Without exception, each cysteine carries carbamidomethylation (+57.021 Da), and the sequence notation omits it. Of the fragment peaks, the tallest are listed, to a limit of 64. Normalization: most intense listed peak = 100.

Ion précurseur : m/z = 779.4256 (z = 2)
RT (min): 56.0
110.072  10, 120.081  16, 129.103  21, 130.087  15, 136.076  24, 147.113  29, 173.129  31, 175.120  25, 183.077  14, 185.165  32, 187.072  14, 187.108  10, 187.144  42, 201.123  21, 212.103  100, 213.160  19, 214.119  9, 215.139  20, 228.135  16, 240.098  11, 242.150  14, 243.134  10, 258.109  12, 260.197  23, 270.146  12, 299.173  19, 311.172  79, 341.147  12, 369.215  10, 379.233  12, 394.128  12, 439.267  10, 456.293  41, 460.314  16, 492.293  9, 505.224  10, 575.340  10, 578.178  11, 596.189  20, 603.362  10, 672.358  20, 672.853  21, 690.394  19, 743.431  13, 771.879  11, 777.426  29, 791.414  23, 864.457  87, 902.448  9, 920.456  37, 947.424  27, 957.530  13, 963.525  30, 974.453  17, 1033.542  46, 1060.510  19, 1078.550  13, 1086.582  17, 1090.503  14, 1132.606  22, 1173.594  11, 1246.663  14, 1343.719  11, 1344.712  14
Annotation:
m/z 129.103: y1-H2O
m/z 130.087: y1-NH3
m/z 147.113: y1
m/z 187.144: a2
m/z 215.139: b2
m/z 260.197: y2
m/z 311.172: internal PNV
m/z 460.314: y4
m/z 575.340: y5
m/z 672.358: y12²⁺
m/z 791.414: y7
m/z 902.448: y8-H2O
m/z 920.456: y8
m/z 1033.542: y9
m/z 1132.606: y10
m/z 1246.663: y11
m/z 1343.719: y12
m/z 1344.712: y12+i
Call: TLPNVIETDDSLLK
Assignment confidence: 99%
Formula: C68H116N16O25
Calculated monoisotopic mass: 1556.8298 Da
Intensity explained: 33%
Bonds covered: 10 of 13
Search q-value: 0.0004

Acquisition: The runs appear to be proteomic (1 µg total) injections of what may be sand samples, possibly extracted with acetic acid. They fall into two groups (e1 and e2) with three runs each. Proteins were proteolysed with trypsin. For these spectra the fragmentation method was HCD.